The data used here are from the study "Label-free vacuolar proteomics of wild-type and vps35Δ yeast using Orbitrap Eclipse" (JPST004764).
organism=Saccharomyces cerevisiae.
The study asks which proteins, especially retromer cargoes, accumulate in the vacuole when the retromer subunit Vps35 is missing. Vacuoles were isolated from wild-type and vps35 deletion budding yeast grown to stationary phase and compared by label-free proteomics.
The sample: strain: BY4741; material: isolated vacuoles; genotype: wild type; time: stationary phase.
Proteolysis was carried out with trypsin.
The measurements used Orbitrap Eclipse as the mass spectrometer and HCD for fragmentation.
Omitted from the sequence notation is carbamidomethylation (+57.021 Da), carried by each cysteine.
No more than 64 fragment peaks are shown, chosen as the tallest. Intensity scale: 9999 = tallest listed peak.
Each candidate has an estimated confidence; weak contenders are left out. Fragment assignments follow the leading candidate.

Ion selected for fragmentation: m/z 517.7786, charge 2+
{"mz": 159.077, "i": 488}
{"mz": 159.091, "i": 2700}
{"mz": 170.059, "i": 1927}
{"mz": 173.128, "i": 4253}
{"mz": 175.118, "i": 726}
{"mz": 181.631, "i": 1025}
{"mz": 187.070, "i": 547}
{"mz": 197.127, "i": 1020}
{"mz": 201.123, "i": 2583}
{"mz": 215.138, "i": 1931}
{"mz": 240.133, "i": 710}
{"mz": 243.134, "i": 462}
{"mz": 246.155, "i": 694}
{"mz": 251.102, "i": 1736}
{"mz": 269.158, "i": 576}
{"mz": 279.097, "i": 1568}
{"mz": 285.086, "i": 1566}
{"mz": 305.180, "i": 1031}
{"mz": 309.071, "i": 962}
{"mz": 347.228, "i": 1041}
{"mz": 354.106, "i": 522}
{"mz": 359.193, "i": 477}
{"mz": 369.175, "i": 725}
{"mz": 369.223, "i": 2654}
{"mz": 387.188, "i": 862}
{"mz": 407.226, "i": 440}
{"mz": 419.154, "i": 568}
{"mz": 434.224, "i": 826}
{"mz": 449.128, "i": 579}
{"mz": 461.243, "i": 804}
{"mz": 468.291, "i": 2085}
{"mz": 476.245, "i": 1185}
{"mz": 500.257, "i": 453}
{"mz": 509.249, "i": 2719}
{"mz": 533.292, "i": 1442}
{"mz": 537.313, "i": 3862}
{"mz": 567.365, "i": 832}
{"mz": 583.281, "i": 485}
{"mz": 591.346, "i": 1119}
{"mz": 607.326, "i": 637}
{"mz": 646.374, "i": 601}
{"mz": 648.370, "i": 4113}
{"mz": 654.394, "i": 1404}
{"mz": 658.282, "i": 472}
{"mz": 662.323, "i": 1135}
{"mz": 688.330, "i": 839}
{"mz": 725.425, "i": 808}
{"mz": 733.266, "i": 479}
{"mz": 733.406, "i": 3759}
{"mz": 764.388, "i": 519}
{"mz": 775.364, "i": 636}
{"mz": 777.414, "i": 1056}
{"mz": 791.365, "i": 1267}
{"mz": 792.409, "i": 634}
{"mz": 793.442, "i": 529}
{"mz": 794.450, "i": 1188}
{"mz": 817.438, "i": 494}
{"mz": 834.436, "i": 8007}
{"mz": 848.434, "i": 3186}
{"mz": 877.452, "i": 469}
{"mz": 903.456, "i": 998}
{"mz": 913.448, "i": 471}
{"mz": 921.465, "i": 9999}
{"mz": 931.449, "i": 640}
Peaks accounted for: y3 347.228 | y5 591.346 | y6 648.370 | y7 777.414 | y8 834.436 | y9 921.465 | y9²⁺ 461.243 | b2 201.123 | b4 387.188 | b7 688.330 | y9-H2O 903.456 | b3-H2O 240.133 | b4-H2O 369.175 | a2 173.128 | a4 359.193
Match: LSGEGPFTVK [0.99]
Mods: none
Precursor mass error: -1.7 ppm
Intensity explained: 40%
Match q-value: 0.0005
Protein: Nucleoporin POM152 (POM152, P39685)
Position in protein: 849-858
Taxon: Saccharomyces cerevisiae
Measured neutral mass: 1033.543 Da